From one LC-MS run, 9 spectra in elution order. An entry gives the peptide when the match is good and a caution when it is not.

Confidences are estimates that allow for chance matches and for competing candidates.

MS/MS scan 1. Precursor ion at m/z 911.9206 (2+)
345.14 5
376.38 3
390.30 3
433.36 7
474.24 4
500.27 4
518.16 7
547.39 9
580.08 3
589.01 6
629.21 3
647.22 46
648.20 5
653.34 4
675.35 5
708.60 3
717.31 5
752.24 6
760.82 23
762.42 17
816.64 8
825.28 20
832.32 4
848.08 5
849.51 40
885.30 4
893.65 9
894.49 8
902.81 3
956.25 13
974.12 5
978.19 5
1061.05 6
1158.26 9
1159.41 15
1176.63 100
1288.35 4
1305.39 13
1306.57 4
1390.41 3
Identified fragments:
376.38	y1
390.30	b3
433.36	y2
500.27	b4-H2O
518.16	b4
547.39	y3
589.01	y9(2+)
629.21	b5-H2O
647.22	b5
648.20	b5 isotope
653.34	y10(2+)
675.35	y4
717.31	y11(2+)
760.82	y12(2+)
762.42	y5
825.28	y13(2+)
832.32	y6-NH3
849.51	y6
902.81	precursor-H2O(2+)
956.25	b8-H2O
1159.41	y9-NH3
1176.63	y9
1305.39	y10
1306.57	y10 isotope
1390.41	b12
Candidates, best first:
1) [Acetyl]-MESQEPTESSQNGK[TMT6plex]	99%
Modifications: acetylation on the N-terminus and a TMT 6/10/11-plex tag on K14
Precursor mass error: +0.7 ppm
Intensity explained: 81%
Protein match: ADP-sugar pyrophosphatase (NUDT5, Q9UKK9)
Location: 1-14
Order not shown by the fragments: P6-E8

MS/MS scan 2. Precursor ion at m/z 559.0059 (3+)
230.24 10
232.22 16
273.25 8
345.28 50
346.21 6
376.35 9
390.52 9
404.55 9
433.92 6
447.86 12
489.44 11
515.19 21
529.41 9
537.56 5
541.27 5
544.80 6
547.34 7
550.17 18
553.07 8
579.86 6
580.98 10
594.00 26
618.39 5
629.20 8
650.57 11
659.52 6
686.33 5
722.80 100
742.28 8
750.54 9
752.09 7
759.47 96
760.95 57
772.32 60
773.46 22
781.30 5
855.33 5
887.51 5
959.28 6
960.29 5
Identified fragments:
376.35	y1
404.55	b3(2+)
447.86	b4(2+)
489.44	y2
529.41	b5(2+)
544.80	y7(2+)
553.07	precursor-H2O(3+)
594.00	b6(2+)
618.39	y3
650.57	b7(2+)
781.30	y4
Candidates, best first:
1) [TMT6plex]-K[TMT6plex]GYSYELK[TMT6plex]	90%
Modifications: a TMT 6/10/11-plex tag on the N-terminus, a TMT 6/10/11-plex tag on K1 and a TMT 6/10/11-plex tag on K8
Precursor mass error: -0.1 ppm
Intensity explained: 16%
Protein match: Guanine nucleotide exchange factor VAV2 (VAV2, P52735)
Location: 440-447
Order not shown by the fragments: G2-Y3

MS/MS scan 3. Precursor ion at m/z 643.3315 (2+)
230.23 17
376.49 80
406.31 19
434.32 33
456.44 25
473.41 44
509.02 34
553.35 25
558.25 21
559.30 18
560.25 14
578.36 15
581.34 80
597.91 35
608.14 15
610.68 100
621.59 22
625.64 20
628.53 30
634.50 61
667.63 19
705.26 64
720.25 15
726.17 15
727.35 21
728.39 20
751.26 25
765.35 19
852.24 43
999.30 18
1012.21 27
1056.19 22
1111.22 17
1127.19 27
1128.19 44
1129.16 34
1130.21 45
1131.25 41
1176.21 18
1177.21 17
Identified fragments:
406.31	a2
434.32	b2 or y3
553.35	a3
581.34	b3
608.14	y5
634.50	precursor-H2O(2+)
705.26	y6
765.35	b5
852.24	y7
999.30	y8
1012.21	b7
Candidates, best first:
1) [TMT6plex]-GFFPSSC[Carbamidomethyl]VR	99%
Modifications: a TMT 6/10/11-plex tag on the N-terminus and carbamidomethylation on C7
Precursor mass error: -0.3 ppm
Intensity explained: 32%
Protein match: Dynamin-binding protein (DNMBP, Q6XZF7)
Location: 114-122
Order not shown by the fragments: S6-C7, V8-R9

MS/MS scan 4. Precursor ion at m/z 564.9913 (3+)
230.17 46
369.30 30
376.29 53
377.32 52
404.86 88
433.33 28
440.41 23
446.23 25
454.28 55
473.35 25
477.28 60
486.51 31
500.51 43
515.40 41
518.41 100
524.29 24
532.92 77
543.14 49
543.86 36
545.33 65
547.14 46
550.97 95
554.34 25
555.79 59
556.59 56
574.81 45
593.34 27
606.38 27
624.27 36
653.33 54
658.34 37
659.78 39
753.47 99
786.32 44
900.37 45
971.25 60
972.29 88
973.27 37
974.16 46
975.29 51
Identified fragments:
369.30	b5(2+)
404.86	b6(2+)
446.23	y4
454.28	b7(2+)
518.41	b8(2+)
545.33	y5
574.81	b9(2+)
606.38	b4-H2O
624.27	b4 or b10(2+)
658.34	y6
659.78	b11(2+)
786.32	y7
Candidates, best first:
1) [TMT6plex]-EHAGLAVQLVAAER	99%
Modifications: a TMT 6/10/11-plex tag on the N-terminus
Precursor mass error: -0.1 ppm
Intensity explained: 30%
Protein match: Rootletin (CROCC, Q5TZA2)
Location: 877-890
Order not shown by the fragments: E1-L5, A12-R14

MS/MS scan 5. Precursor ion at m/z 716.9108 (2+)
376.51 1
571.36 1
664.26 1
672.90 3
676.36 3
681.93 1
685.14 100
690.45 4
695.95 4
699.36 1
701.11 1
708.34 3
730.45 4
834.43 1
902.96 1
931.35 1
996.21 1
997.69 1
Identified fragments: none made
Candidates, best first:
1) [TMT6plex]-NVQILNM[Oxidation]VTR	60%

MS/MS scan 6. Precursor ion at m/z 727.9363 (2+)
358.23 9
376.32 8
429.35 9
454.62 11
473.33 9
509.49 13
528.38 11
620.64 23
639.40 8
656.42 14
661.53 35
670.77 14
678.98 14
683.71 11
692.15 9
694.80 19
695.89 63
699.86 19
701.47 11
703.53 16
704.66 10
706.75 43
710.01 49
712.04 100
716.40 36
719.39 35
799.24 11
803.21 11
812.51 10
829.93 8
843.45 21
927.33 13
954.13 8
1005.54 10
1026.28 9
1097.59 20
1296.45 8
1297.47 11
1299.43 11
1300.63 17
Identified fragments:
358.23	b1
429.35	b2
528.38	b3
639.40	b4-NH3
656.42	b4
719.39	precursor-H2O(2+)
799.24	y7
812.51	a6
927.33	y8
1097.59	y10
Candidates, best first:
1) [TMT6plex]-QAVQALQALQR	90%
Modifications: a TMT 6/10/11-plex tag on the N-terminus
Precursor mass error: +0.9 ppm
Intensity explained: 18%
Protein match: Polyhomeotic-like protein 1 (PHC1, P78364)
Location: 35-45
Order not shown by the fragments: A5-R11

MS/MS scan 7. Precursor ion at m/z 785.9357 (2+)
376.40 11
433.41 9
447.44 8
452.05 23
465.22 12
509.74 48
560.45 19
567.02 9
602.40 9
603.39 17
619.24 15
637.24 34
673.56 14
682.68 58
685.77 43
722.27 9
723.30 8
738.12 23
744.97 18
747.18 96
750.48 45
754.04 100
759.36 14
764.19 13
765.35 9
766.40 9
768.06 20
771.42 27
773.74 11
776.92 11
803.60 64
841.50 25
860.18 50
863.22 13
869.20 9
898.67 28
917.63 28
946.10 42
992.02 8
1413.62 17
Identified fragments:
376.40	y1
433.41	y2
603.39	y4
771.42	y6-H2O
776.92	precursor-H2O(2+)
869.20	b6
Candidates, best first:
1) [TMT6plex]-SFSAC[Carbamidomethyl]SVGLGK[TMT6plex]	70%

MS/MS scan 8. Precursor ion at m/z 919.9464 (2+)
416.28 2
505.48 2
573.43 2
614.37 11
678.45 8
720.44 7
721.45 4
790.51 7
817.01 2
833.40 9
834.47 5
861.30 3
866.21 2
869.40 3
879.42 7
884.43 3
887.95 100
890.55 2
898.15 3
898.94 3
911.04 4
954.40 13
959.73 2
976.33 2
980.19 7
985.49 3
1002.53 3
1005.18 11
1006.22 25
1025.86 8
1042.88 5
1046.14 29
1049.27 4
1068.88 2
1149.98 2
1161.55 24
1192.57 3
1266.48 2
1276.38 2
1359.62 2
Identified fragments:
416.28	b1
678.45	b3
790.51	y6
861.30	y7
911.04	precursor-H2O(2+)
1161.55	y9
Candidates, best first:
1) [TMT6plex]-WM[Oxidation]DWNAPQVQYR	90%
Modifications: a TMT 6/10/11-plex tag on the N-terminus and oxidation on M2
Precursor mass error: +0.5 ppm
Intensity explained: 14%
Protein match: Neural cell adhesion molecule L1 (L1CAM, P32004)
Location: 740-751
Order not shown by the fragments: M2-D3, W4-N5, P7-R12

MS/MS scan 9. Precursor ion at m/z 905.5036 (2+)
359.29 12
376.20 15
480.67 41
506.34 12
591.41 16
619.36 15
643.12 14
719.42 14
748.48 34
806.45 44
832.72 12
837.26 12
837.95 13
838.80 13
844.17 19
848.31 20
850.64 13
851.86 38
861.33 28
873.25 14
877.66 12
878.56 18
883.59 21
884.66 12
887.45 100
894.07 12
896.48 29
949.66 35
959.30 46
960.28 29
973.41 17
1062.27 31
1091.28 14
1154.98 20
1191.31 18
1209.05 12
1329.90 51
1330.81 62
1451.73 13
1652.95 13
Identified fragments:
359.29	b1
376.20	y1
506.34	b2
591.41	y3 or a3
619.36	b3
719.42	y4
748.48	b4
848.31	y5
861.33	b5
896.48	precursor-H2O(2+)
949.66	y6
1062.27	y7
1091.28	b7
1451.73	y10
Candidates, best first:
1) [TMT6plex]-EFLELTEQSQK[TMT6plex]	99%
Modifications: a TMT 6/10/11-plex tag on the N-terminus and a TMT 6/10/11-plex tag on K11
Precursor mass error: +0.0 ppm
Intensity explained: 30%
Protein match: A-kinase anchor protein 9 (AKAP9, Q99996)
Location: 227-237
Order not shown by the fragments: Q8-Q10

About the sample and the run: The sample derives from Homo sapiens. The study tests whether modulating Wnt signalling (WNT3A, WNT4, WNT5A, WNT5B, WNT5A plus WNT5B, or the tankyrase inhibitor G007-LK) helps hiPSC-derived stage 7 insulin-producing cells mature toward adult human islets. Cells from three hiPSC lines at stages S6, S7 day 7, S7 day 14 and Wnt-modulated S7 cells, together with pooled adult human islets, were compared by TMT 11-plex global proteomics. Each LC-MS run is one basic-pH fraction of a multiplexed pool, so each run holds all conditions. Sample details: run type: fraction series; material: hiPSC-derived pancreatic endocrine cells and adult pancreatic islets (mixed in TMT pool); extract: basic pH reversed-phase peptide fraction. Protease used: trypsin. Peptides were fragmented with CID and the spectra were recorded on Orbitrap Fusion. MS2 resolution: low (0.5 m/z tolerance).